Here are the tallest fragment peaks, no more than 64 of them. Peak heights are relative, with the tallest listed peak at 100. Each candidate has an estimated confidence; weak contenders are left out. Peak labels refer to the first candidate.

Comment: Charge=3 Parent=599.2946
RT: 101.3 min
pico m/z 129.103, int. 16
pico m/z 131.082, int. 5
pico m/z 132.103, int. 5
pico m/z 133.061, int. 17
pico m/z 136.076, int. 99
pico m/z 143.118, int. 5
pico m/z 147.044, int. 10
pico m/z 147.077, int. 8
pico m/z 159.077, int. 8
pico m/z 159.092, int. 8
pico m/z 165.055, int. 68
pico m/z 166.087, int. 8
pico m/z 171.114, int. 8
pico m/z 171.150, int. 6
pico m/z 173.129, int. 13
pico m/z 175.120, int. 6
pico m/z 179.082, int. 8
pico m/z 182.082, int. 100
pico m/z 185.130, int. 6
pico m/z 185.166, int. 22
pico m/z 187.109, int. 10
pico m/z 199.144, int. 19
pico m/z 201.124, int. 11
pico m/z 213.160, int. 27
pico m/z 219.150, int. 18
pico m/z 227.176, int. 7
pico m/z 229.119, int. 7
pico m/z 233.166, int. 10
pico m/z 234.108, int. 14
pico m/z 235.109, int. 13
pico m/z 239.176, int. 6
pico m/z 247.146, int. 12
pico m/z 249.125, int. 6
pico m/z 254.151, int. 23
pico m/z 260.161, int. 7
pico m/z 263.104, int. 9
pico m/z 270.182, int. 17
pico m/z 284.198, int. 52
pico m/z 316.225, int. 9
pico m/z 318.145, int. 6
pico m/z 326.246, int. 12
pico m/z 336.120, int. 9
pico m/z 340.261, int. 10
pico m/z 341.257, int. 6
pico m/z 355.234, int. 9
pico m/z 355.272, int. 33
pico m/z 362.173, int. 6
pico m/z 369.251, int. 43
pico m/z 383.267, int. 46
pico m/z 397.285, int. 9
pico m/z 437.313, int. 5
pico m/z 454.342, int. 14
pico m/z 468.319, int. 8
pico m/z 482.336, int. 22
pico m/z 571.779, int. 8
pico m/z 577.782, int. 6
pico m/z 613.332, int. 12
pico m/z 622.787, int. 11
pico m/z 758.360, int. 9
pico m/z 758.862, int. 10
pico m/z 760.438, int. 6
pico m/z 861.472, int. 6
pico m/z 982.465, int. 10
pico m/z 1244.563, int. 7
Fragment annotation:
182.082	y1 +Y
159.077	b2 +GT
577.782	b10++
758.360	b13++ +VFD
254.151	b3-H2O
131.082	a2
362.173	internal VFD
136.076	immonium Y
758.862	b13++ isotope
Best match: GTLPDHEKEFVFDVY
Chance of being right: 0.70
Other possibilities: something else 0.30
Observed mass: 1794.862 Da

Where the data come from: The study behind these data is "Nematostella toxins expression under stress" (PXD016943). The sample under study is from Nematostella vectensis. Recorded for this sample: material: whole polyps (3 females pooled); strain: North Carolina population; treatment: control (20 °C, normal conditions). Proteins were cut into peptides with trypsin. MS/MS on Q Exactive, fragmentation by HCD.